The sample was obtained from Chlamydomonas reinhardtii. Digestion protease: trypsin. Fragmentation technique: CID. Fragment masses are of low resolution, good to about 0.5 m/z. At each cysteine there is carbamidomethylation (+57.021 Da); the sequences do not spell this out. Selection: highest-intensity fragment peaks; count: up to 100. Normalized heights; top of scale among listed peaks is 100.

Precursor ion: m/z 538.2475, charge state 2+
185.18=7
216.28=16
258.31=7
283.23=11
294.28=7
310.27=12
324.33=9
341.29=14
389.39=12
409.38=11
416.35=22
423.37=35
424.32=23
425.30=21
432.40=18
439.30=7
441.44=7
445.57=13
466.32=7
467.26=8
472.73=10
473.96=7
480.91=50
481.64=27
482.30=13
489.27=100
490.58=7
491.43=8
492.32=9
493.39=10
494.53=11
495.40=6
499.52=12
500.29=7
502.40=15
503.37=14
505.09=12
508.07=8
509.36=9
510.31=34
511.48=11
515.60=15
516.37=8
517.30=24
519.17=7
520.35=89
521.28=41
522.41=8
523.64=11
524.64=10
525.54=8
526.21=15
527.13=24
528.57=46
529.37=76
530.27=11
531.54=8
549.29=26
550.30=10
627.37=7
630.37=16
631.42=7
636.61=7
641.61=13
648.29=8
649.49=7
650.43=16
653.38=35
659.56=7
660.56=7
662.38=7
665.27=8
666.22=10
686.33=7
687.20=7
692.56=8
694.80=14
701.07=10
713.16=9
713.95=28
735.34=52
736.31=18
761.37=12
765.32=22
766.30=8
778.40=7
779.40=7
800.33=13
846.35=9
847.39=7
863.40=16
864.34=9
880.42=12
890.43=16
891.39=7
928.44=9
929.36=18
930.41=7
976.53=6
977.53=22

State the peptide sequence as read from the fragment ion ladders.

For the precursor at m/z 538.2475 in charge state 2+, the neutral mass is 1074.480 Da.

y fragments, read from the C-terminus, starting with one water and one proton (19.018):
y? 549.29: +530.27 = an unresolved gap
y? 735.34: +186.05 = W
y? 863.40: +128.06 = K/Q
How far from the last y ion to MH+? 212.09 = perhaps D + P, or L/I + V (order unknown)

b series, N-terminal residue first, counted from a proton (1.007):
b? 527.13: +526.12 = an unresolved gap
b? 687.20: +160.07 = C(+57.02)
b? 800.33: +113.13 = L/I
b? 929.36: +129.03 = E
Subtract the last b ion from the whole peptide (MH+, less water): 128.12 = K/Q

Partial sequence: <212.09>(K/Q)WCLE(K/Q). Each L may be isoleucine.

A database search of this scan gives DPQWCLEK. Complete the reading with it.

212.09 Da is DP, whose residues add up to 212.080.
Its calculated mass is 1074.480 Da, and the precursor gives 1074.480.

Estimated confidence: 99%
Fragment ions: 549.29 [y4], 735.34 [y5 +W], 863.40 [y6 +Q], 432.40 [y6 2+], 480.91 [y7 2+ +P], 527.13 [b4], 687.20 [b5 +C], 800.33 [b6 +L], 929.36 [b7 +E], 846.35 [y6-NH3], 423.37 [y6-H2O 2+], 185.18 [a2], 529.37 [precursor-H2O 2+], 550.30 [y4 isotope], 736.31 [y5 isotope], 864.34 [y6 isotope], 930.41 [b7 isotope]